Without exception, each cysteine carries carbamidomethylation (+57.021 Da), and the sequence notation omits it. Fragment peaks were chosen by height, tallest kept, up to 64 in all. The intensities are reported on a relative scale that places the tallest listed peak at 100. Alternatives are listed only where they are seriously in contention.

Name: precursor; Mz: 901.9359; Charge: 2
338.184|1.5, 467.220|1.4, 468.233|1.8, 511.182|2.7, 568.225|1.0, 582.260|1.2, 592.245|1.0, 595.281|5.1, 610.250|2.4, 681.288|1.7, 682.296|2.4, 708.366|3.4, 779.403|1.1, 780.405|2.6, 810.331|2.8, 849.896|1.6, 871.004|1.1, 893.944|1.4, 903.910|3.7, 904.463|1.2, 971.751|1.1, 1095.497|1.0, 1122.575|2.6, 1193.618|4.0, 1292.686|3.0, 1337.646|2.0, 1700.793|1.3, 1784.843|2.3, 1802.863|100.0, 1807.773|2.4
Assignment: FM[Oxidation]DTVAEK[hydroxyisobutyryl]ALQEYR 0.90
Mods: oxidation on M2 and hydroxyisobutyrylation on K8
Elemental formula: C79H123N19O27S
Precursor error: +0.9 ppm
Matched intensity: 84%
Backbone bonds with an ion: 9 of 13
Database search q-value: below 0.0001
Protein match: Clusterin (Clu, Q06890)
Location: 429-442
Taxon: Mus musculus
Measured neutral mass: 1801.857 Da
Residues the ladder does not order: F1-T4, Y13-R14
Peak identities:
338.184	y2
467.220	y3
511.182	b4
582.260	a5
592.245	b5-H2O
595.281	y4
610.250	b5
681.288	b6
708.366	y5
779.403	y6
810.331	b7
1095.497	b9
1122.575	y8
1193.618	y9
1292.686	y10
1802.863	p

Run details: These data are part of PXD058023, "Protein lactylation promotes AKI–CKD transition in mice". This one is from Mus musculus. Sample conditions: material: kidney. Proteins were proteolysed with trypsin. Spectrometer: timsTOF Pro. Multiply charged fragments may be listed at their singly charged m/z, since the data were charge-deconvoluted.